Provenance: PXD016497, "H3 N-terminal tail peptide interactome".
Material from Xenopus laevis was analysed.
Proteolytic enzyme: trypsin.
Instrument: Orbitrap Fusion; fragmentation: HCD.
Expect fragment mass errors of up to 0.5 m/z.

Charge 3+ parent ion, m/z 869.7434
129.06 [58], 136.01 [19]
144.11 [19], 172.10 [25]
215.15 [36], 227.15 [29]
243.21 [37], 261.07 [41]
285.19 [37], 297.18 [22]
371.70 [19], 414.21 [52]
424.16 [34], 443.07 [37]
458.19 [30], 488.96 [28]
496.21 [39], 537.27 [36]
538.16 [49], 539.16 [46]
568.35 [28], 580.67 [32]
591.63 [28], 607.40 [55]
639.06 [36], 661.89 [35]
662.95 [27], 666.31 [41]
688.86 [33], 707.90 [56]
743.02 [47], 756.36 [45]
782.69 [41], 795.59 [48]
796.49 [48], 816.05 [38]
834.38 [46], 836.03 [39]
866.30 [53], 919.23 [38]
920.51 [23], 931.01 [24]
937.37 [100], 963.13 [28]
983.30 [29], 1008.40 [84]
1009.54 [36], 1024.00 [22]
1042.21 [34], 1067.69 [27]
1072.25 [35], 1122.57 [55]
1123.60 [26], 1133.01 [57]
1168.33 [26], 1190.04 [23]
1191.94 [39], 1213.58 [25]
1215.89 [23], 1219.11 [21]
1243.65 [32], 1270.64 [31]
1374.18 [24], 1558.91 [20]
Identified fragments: y2 +NK = 261.07, y3 +Y = 424.16, y4 +L = 537.27, y5 +E = 666.31, y6 +E = 795.59, y7 +A = 866.30, y8 +A = 937.37, y9 +A = 1008.40, y10 +N = 1122.57, b2 +GN = 172.10, b3 +L = 285.19, b4 +E = 414.21, b12 = 1213.58, b12²⁺ = 607.40, b13 +G = 1270.64, b17²⁺ = 836.03, y1-H2O = 129.06, y8-NH3 = 920.51, a2 = 144.11, immonium Y = 136.01, y9 M+1 = 1009.54, y10 M+1 = 1123.60
ID: GNLEKPASTEAN[Deamidated]GSQNAAAEELYNK
How sure: 0.95
Modified residues: deamidation on N12
Formula: C108H171N31O44
Monoisotopic mass: 2606.2096 Da
Error: -0.5 ppm
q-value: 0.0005
Protein: Bifunctional glutamate/proline--tRNA ligase (eprs1.L, A0A8J1KP01)
Location: 1156-1180
Taxon: Xenopus laevis
Measured neutral mass: 2606.208 Da
Order not fixed by the main ion series: G1-N2, K5-N12, S14-Q15, N24-K25